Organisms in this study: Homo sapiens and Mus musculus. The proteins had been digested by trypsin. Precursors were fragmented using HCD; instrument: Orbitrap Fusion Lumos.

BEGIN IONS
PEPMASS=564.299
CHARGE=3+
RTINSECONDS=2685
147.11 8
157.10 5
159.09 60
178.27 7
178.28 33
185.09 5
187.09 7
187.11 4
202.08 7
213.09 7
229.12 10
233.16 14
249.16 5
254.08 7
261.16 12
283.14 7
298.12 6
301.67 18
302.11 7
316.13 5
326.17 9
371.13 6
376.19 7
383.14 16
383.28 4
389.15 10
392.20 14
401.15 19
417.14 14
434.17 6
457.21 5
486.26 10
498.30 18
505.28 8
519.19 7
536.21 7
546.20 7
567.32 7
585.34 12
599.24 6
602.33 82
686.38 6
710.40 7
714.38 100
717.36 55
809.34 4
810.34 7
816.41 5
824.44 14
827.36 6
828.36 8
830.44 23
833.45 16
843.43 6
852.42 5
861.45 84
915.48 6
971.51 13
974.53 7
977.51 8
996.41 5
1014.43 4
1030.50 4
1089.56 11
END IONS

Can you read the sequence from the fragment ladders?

Precursor neutral mass is 1689.875 Da (m/z 564.299, charge state 3+).

For the y series, read from the C-terminus and start from water plus a proton (19.018):
y1 147.11: +128.09 = K
y2 261.16: +114.05 = N
y3 392.20: +131.04 = M
y4 505.28: +113.08 = L/I
y5 602.33: +97.05 = P
y6 717.36: +115.03 = D
y7 830.44: +113.08 = L/I
y8 977.51: +147.07 = F
Between the last y ion and the whole peptide (MH+): 713.37 = an open gap

Starting from a proton (1.007), the b series reads from the N-terminus:
b(n) 383.28: +382.27 = an open gap
b(n) 498.30: +115.02 = D
b(n) 585.34: +87.04 = S
b(n) 714.38: +129.04 = E
b(n) 861.45: +147.07 = F
b(n) 974.53: +113.08 = L/I
b(n) 1089.56: +115.03 = D

These singly charged ions give only part of the sequence: [382.27]DSEFLDPLMNK. L = Leu or Ile.

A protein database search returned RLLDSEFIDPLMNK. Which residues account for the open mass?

The gap of 382.27 is RLL, calculated 382.269.
Total: 1689.876 Da calculated, 1689.875 Da from the precursor.

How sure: 99%
Matched peaks:
- y1, 147.11
- y2, 261.16
- y3, 392.20
- y4, 505.28
- y5, 602.33
- y5²⁺, 301.67
- y6, 717.36
- y7, 830.44
- y8, 977.51
- b3, 383.28
- b4, 498.30
- b5, 585.34
- b6, 714.38
- b7, 861.45
- b8, 974.53
- b9, 1089.56
- b5-H2O, 567.32
- b7-H2O, 843.43
- a6, 686.38
- a7, 833.45
- int(DP-CO), 185.09
- int(DP), 213.09
- int(LD), 229.12
- int(IDP), 326.17
- int(FID), 376.19
- int(DPLM), 457.21